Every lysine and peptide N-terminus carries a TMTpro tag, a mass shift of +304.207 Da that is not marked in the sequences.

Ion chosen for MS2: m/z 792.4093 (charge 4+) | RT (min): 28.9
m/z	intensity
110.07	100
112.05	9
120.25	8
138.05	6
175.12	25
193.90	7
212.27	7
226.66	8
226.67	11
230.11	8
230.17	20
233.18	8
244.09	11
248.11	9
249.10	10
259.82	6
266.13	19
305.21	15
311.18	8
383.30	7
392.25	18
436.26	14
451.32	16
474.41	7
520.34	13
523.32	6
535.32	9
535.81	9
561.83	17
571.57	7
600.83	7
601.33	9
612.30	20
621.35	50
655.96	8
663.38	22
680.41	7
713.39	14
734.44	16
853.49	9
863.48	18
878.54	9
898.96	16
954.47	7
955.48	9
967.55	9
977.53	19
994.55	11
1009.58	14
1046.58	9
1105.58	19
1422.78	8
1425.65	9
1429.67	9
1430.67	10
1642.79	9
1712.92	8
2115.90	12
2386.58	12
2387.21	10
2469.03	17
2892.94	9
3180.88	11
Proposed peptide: STQIENQHQGAQDTSDLMSPSKR (99%)
Modifications: only the fixed ones | Chemical formula: C118[13C]14H218N36[15N]4O47S | Cleavages seen: 12 of 22 | Organism: Homo sapiens | Neutral mass: 3165.608 Da
Peak identities:
- 110.07: Imm-H
- 621.35: b3
- 175.12: y1
- 977.53: b6
- 266.13: int. QH
- 1105.58: b7
- 863.48: b5
- 392.25: b1
- 561.83: y7^2
- 898.96: y14^2
- 734.44: b4
- 305.21: tag ion
- 713.39: y10^2
- 1009.58: y6
- 520.34: int. SK
- 244.09: int. EN
- 878.54: y5
- 230.11: int. TQ
- 954.47: y15-17^2

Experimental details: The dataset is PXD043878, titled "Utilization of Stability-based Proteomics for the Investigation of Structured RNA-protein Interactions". Sample: Homo sapiens. Experimental condition: strain: LNCaP; material: nuclear lysate. The proteins were cleaved with trypsin. Acquisition: HCD on Orbitrap Exploris 480.